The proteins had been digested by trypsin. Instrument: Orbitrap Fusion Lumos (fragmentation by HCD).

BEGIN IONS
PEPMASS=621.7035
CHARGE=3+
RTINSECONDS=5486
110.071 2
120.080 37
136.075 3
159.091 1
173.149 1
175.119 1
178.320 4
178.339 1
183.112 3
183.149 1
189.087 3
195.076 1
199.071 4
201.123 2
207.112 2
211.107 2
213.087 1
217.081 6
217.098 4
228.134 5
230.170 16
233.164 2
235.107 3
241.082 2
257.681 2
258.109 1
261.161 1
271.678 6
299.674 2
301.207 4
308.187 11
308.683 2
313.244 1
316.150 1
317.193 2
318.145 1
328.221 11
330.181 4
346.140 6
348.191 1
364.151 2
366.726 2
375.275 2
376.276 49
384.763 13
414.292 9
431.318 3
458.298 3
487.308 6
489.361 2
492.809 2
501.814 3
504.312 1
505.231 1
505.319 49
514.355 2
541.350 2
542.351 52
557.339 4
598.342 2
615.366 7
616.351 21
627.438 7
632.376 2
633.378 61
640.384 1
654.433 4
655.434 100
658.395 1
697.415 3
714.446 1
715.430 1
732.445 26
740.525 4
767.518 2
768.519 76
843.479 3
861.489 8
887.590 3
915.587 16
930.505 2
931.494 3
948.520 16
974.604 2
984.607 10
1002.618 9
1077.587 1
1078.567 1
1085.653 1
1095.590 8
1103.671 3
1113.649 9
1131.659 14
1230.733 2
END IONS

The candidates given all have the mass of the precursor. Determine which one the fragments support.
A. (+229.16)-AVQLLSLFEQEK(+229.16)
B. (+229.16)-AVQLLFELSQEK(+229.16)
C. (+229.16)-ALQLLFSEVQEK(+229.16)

Chosen: C ((+229.16)-ALQLLFSEVQEK(+229.16)). How many b and y ions match? 6 for A, 6 for B and 18 for C.

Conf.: very strong, 99%
Fragment annotation: {"376.276": "y1+", "505.319": "y2+", "633.378": "y3+", "317.193": "y3++", "732.445": "y4+", "366.726": "y4++", "861.489": "y5+", "948.520": "y6+", "1095.590": "y7+", "301.207": "b1+", "414.292": "b2+", "542.351": "b3+", "655.434": "b4+", "768.519": "b5+", "915.587": "b6+", "1002.618": "b7+", "1131.659": "b8+", "1230.733": "b9+", "487.308": "y2-H2O+", "615.366": "y3-H2O+", "616.351": "y3-NH3+", "308.187": "y3-H2O++", "843.479": "y5-H2O+", "930.505": "y6-H2O+", "931.494": "y6-NH3+", "1077.587": "y7-H2O+", "1078.567": "y7-NH3+", "984.607": "b7-H2O+", "1113.649": "b8-H2O+", "514.355": "a3+", "627.438": "a4+", "740.525": "a5+", "887.590": "a6+", "1103.671": "a8+", "189.087": "internal SE-CO", "199.071": "internal SE-H2O", "207.112": "internal FS-CO", "217.081": "internal SE", "217.098": "internal FS-H2O", "228.134": "internal VQ", "233.164": "internal LF-CO", "235.107": "internal FS", "258.109": "internal QE", "261.161": "internal LF", "316.150": "internal SEV", "330.181": "internal LFS-H2O", "346.140": "internal FSE-H2O", "348.191": "internal LFS", "364.151": "internal FSE", "120.080": "immonium F", "230.170": "tag ion"}